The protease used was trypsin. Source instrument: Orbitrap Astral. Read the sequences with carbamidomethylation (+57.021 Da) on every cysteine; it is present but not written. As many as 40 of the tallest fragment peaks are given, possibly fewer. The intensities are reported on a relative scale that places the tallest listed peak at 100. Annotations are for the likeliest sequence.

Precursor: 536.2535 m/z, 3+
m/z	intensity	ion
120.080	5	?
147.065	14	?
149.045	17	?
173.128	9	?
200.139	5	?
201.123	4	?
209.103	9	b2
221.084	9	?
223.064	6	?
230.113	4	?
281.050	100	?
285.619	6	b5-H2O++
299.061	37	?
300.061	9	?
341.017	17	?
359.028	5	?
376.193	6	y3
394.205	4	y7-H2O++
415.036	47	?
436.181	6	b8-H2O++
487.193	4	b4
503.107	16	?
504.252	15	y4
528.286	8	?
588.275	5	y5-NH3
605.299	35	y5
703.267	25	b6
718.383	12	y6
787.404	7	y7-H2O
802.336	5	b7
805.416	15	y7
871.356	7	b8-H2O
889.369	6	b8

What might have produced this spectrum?
HADYTDVSLTQNSR
Estimated confidence: 0.99
Other possibilities: -

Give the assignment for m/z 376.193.
m/z 376.193: y3, the last 3 residues (NSR), charge 1+.

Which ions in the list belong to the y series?
y3, y4, y5, y6 and y7.

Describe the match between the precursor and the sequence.
Calculated m/z: 536.2534; error: +0.2 ppm.